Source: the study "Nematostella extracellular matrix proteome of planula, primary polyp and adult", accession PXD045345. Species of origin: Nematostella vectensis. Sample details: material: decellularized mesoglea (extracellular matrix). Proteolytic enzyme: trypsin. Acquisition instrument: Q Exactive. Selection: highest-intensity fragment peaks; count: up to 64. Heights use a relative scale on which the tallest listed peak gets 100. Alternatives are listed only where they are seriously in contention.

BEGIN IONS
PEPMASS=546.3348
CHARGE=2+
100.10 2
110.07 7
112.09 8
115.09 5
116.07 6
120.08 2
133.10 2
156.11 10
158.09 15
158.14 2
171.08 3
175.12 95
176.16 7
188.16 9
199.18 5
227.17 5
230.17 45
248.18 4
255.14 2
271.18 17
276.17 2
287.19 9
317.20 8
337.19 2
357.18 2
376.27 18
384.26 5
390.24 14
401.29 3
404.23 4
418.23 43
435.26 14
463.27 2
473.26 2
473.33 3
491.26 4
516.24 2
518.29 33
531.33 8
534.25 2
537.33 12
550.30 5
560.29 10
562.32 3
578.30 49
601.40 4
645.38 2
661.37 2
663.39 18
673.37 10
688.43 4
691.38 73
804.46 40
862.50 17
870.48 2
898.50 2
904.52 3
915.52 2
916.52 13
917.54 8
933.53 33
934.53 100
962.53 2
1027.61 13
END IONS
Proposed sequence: [+229.1629]-SSSSIILR (prob. 0.99)
Formula: C44[13C]4H87N12[15N]O15 | Mass error: +0.1 ppm | Explained intensity: 53% | Bonds covered: 7 of 7 | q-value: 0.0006 | Species: Nematostella vectensis | Order not shown by the fragments: none
Ions assigned:
* 175.12 = y1+ +R
* 401.29 = y3+ +IL
* 601.40 = y5+ +SI
* 688.43 = y6+ +S
* 317.20 = b1+ +[+229.1629]-S
* 404.23 = b2+ +S
* 491.26 = b3+ +S
* 578.30 = b4+ +S
* 691.38 = b5+ +I
* 804.46 = b6+ +I
* 917.54 = b7+ +L
* 158.09 = y1-NH3+
* 271.18 = y2-NH3+
* 384.26 = y3-NH3+
* 473.26 = b3-H2O+
* 560.29 = b4-H2O+
* 673.37 = b5-H2O+
* 463.27 = a3+
* 550.30 = a4+
* 663.39 = a5+
* 537.33 = p-H2O++
* 199.18 = internal II-CO
* 227.17 = internal II
* 112.09 = imm(R-NH3)
* 230.17 = intact tag